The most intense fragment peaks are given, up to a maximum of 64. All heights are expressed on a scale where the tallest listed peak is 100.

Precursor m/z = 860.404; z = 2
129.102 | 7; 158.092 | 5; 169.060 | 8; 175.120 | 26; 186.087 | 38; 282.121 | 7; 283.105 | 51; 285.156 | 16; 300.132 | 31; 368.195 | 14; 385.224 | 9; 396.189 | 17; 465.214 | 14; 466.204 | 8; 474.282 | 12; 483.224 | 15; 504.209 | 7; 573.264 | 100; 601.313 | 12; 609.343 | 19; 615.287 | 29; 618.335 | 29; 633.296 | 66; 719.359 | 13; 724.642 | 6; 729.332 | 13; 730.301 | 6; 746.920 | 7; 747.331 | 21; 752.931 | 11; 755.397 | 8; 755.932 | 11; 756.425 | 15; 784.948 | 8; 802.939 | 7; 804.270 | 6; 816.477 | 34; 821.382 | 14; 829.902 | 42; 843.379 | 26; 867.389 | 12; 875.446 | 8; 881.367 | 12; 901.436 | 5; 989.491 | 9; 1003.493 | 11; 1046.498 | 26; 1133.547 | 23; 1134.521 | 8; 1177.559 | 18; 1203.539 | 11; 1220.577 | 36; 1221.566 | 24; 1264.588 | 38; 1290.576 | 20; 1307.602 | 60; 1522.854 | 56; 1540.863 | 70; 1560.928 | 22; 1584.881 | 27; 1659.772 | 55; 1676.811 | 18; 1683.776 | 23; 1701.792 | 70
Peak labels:
- y1+ +R, 175.120
- y3+ +QK(+43.01), 474.282
- y5+ +GS, 618.335
- y7+ +QE, 875.446
- y8+ +N, 989.491
- y9+ +G, 1046.498
- y10+ +S, 1133.547
- y11+ +S, 1220.577
- y12+ +S, 1307.602
- b2+ +QG, 186.087
- b3+ +N, 300.132
- y5-NH3+, 601.313
- y11-NH3+, 1203.539
- y12-NH3+, 1290.576
- b2-NH3+, 169.060
- b3-H2O+, 282.121
- b3-NH3+, 283.105
- b4-NH3+, 396.189
- b5-NH3+, 483.224
- a2+, 158.092
- int GNL, 285.156
Putative IDs:
  QGNLSSSGNQEGSQK(+43.01)R 90%
Elemental formula: C65H110N26O29
Theoretical neutral mass: 1718.7932 Da
Explained intensity: 32%
Backbone bonds with an ion: 11 of 15
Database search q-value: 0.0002
Organism: Homo sapiens
Precursor neutral mass: 1718.793 Da
Residues whose order the peaks leave open: Q1-G2, Q10-E11, G12-S13, Q14-K15

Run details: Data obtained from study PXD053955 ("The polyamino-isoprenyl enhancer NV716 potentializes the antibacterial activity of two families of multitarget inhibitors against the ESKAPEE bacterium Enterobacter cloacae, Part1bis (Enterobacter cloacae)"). Sampled organism(s): Enterobacter cloacae. Recorded for this sample: strain: ATCC 23355; material: cell lysate; extract: streptavidin enrichment of click-labelled proteins. Peptides were generated by digestion with trypsin. Instrument = Q Exactive Plus. Fragments with a clear isotope pattern were recalculated as singly charged ions.